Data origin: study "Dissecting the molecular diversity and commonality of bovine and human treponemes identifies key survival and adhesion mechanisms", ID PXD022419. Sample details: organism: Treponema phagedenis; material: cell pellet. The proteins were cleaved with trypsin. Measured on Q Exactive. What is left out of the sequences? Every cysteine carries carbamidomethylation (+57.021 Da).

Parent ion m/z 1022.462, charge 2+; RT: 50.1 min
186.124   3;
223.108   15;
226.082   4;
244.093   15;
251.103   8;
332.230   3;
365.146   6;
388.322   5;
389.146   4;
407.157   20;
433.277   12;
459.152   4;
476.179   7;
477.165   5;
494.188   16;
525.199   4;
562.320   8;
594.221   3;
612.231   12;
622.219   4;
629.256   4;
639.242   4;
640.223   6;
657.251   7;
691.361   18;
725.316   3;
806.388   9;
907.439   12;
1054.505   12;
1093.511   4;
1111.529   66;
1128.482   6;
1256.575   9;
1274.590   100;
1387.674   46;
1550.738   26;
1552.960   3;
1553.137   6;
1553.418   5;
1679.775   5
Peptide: SYNEYIYGFTDEETGKK
Est. probability: 99%
PTMs: none
Formula: C92H130N20O33
Theoretical neutral mass: 2042.9109 Da
Explained intensity: 89%
Neutral mass: 2042.909 Da
Peaks accounted for:
186.124   3 = internal GK;
223.108   15 = a2;
226.082   4 = internal NE-H2O;
244.093   15 = internal NE;
251.103   8 = b2;
332.230   3 = y3;
365.146   6 = b3;
388.322   5 = unassigned;
389.146   4 = internal YNE-H2O;
407.157   20 = internal YNE;
433.277   12 = y4;
459.152   4 = unassigned;
476.179   7 = b4-H2O;
477.165   5 = b4-NH3;
494.188   16 = b4;
525.199   4 = unassigned;
562.320   8 = y5;
594.221   3 = unassigned;
612.231   12 = unassigned;
622.219   4 = unassigned;
629.256   4 = a5;
639.242   4 = b5-H2O;
640.223   6 = b5-NH3;
657.251   7 = b5;
691.361   18 = y6;
725.316   3 = unassigned;
806.388   9 = y7;
907.439   12 = y8;
1054.505   12 = y9;
1093.511   4 = y10-H2O;
1111.529   66 = y10;
1128.482   6 = unassigned;
1256.575   9 = y11-H2O;
1274.590   100 = y11;
1387.674   46 = y12;
1550.738   26 = y13;
1552.960   3 = unassigned;
1553.137   6 = unassigned;
1553.418   5 = unassigned;
1679.775   5 = y14